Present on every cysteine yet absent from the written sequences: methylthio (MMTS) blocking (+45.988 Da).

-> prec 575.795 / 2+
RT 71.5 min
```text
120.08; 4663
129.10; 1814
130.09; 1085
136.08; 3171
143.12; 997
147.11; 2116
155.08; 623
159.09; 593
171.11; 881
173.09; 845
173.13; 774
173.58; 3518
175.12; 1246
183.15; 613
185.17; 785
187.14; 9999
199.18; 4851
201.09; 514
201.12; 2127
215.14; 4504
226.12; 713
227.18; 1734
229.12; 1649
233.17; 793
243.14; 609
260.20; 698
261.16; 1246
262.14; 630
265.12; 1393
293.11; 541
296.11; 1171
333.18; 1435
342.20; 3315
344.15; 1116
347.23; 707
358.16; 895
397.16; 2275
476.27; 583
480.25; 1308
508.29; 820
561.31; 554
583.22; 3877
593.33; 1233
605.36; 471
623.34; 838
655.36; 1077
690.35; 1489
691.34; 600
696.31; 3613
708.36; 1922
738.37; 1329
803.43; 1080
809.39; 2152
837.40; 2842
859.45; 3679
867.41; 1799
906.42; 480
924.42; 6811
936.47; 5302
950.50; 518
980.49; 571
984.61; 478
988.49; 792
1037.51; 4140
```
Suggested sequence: ILDILGETCK
Reliability: 99%
Formula: C49H87N11O16S2
Monoisotopic mass: 1149.5774 Da
Explained intensity: 34%
Cleavages seen: 8 of 9
Order taken from the database: G6-E7
Fragment annotation:
```text
120.08; 4663 "unknown"
129.10; 1814 "y1-H2O+"
130.09; 1085 "y1-NH3+"
136.08; 3171 "unknown"
143.12; 997 "unknown"
147.11; 2116 "y1+"
155.08; 623 "unknown"
159.09; 593 "unknown"
171.11; 881 "unknown"
173.09; 845 "unknown"
173.13; 774 "unknown"
173.58; 3518 "unknown"
175.12; 1246 "unknown"
183.15; 613 "unknown"
185.17; 785 "unknown"
187.14; 9999 "unknown"
199.18; 4851 "a2+"
201.09; 514 "unknown"
201.12; 2127 "unknown"
215.14; 4504 "unknown"
226.12; 713 "unknown"
227.18; 1734 "b2+"
229.12; 1649 "unknown"
233.17; 793 "unknown"
243.14; 609 "unknown"
260.20; 698 "unknown"
261.16; 1246 "unknown"
262.14; 630 "unknown"
265.12; 1393 "unknown"
293.11; 541 "unknown"
296.11; 1171 "y2+"
333.18; 1435 "unknown"
342.20; 3315 "b3+"
344.15; 1116 "unknown"
347.23; 707 "unknown"
358.16; 895 "unknown"
397.16; 2275 "y3+"
476.27; 583 "unknown"
480.25; 1308 "unknown"
508.29; 820 "unknown"
561.31; 554 "unknown"
583.22; 3877 "y5+"
593.33; 1233 "unknown"
605.36; 471 "unknown"
623.34; 838 "unknown"
655.36; 1077 "unknown"
690.35; 1489 "unknown"
691.34; 600 "unknown"
696.31; 3613 "y6+"
708.36; 1922 "unknown"
738.37; 1329 "unknown"
803.43; 1080 "unknown"
809.39; 2152 "y7+"
837.40; 2842 "unknown"
859.45; 3679 "unknown"
867.41; 1799 "unknown"
906.42; 480 "y8-H2O+"
924.42; 6811 "y8+"
936.47; 5302 "unknown"
950.50; 518 "unknown"
980.49; 571 "unknown"
984.61; 478 "unknown"
988.49; 792 "unknown"
1037.51; 4140 "y9+"
```

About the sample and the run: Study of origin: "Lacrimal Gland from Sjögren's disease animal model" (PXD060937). The origin of the sample is Mus musculus. The sample: material: lacrimal gland; strain: NOR/LtJ (NOD-derived); health: Sjögren's disease model (dry eye); time: 38 weeks of age; extract: urea lysate, S-Trap tryptic digest. Proteolysis was carried out with trypsin. The peptide ions were fragmented by HCD; the mass spectrometer was Orbitrap Fusion ETD.